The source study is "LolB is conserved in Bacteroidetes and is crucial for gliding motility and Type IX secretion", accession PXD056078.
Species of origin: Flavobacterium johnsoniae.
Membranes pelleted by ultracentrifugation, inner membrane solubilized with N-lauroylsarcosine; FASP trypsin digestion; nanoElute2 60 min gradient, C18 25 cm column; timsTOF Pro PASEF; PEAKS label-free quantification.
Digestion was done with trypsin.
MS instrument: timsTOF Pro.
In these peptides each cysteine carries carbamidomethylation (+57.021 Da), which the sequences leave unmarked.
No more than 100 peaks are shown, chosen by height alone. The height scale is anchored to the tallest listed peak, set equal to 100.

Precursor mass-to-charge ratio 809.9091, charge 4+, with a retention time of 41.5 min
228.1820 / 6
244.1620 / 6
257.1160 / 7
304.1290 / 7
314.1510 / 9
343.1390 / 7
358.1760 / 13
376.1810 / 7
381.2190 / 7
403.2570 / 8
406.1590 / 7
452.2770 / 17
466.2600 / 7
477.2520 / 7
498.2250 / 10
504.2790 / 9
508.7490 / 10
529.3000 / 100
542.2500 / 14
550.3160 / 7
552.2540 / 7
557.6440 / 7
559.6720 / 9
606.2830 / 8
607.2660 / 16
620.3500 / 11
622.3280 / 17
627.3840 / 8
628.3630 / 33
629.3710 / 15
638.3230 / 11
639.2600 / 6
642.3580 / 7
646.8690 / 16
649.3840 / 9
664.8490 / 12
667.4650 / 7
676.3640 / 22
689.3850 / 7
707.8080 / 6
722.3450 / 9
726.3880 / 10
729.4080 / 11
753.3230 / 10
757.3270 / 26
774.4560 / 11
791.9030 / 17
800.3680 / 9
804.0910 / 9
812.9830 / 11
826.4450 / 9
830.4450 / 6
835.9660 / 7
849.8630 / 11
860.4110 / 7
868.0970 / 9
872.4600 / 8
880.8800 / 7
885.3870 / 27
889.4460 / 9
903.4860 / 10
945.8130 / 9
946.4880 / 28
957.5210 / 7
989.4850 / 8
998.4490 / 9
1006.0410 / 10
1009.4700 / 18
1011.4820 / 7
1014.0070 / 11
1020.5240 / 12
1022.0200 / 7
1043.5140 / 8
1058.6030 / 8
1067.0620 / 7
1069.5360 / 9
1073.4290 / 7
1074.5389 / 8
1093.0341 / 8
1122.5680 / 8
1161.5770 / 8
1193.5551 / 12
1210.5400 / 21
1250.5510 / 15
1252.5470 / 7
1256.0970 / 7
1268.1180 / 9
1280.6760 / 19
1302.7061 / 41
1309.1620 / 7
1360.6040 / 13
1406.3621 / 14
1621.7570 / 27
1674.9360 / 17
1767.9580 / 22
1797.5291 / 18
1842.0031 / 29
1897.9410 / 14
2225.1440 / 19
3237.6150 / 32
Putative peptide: EFVFVNNGTKPLIITNAQGSCGCTVPTSPK
Certainty: highly likely, 90%
Other candidates: none
Modified residues: only the fixed ones | Formula: C141H226N38O45S2 | Theoretical neutral mass: 3235.6006 Da | Precursor mass error: +2.1 ppm | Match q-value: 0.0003 | Protein: DUF1573 domain-containing protein (SAMN05444388_101189, A0A1M5FZN7) | Organism: Flavobacterium johnsoniae | Precursor neutral mass: 3235.607 Da
Assignments: y2 = 244.1620 | y5 = 529.3000 | y6 = 628.3630 | y7 = 729.4080 | y8 = 889.4460 | y12 = 1250.5510 | b3 = 376.1810 | b5 = 622.3280 | y13-H2O = 1360.6040 | b3-H2O = 358.1760 | b12-H2O++ = 664.8490 | b17-NH3 = 1842.0031 | y6 iso1 = 629.3710